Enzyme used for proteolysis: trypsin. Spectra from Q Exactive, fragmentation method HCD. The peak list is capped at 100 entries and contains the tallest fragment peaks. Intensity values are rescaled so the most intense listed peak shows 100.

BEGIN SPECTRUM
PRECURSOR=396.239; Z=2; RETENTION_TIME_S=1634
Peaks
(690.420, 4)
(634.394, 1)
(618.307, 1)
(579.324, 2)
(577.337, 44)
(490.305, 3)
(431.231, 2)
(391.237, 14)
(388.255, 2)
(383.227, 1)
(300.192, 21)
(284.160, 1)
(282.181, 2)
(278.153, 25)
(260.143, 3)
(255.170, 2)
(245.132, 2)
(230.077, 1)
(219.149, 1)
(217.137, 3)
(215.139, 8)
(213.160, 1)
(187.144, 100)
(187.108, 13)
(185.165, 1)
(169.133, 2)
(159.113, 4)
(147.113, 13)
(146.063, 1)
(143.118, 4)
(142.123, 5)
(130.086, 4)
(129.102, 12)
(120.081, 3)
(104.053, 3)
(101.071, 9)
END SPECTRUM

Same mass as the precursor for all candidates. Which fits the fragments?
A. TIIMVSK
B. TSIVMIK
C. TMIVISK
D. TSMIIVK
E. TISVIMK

It's E: TISVIMK.

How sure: secure, 99%
Marked peaks:
immonium M 104.05
y_1-H2O 129.10
y_1-NH3 130.09
y_1 147.11
internal SV-CO 159.11
internal VI-CO 185.17
internal SV 187.11
a_2 187.14
internal VI 213.16
b_2 215.14
internal IM-CO 217.14
internal IM 245.13
y_2-H2O 260.14
y_2 278.15
internal ISV-H2O 282.18
b_3-H2O 284.16
internal ISV 300.19
b_4-H2O 383.23
y_3 391.24
internal SVIM 431.23
y_4 490.31
y_5 577.34
y_6 690.42